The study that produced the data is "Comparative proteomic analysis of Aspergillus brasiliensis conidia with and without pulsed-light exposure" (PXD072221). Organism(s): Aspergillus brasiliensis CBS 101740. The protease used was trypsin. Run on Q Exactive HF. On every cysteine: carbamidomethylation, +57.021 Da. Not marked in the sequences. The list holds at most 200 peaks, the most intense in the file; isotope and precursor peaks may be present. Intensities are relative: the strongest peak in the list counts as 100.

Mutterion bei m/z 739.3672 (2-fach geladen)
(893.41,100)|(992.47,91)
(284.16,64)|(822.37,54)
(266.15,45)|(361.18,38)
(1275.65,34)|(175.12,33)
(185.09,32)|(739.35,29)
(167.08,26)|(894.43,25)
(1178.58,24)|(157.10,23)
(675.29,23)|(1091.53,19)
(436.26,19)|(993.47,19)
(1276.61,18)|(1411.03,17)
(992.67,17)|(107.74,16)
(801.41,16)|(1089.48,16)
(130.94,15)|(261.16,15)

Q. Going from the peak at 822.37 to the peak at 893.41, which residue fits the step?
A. A gap of 71.04 fits alanine (A), residue mass 71.04.

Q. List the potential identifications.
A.
1. TTPSVVAFAQDGER (confident, 99%)

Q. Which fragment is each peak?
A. y1 at 175.12; b2-18 at 185.09; int PSV-18 at 266.15; int PSV at 284.16; y3 at 361.18; y6 at 675.29; y7 at 822.37; y8 at 893.41; y9 at 992.47; y9 isotope at 993.47; y10 at 1091.53; y11 at 1178.58; y12 at 1275.65

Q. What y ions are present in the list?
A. y1, y3, y6, y7, y8, y9, y10, y11 and y12.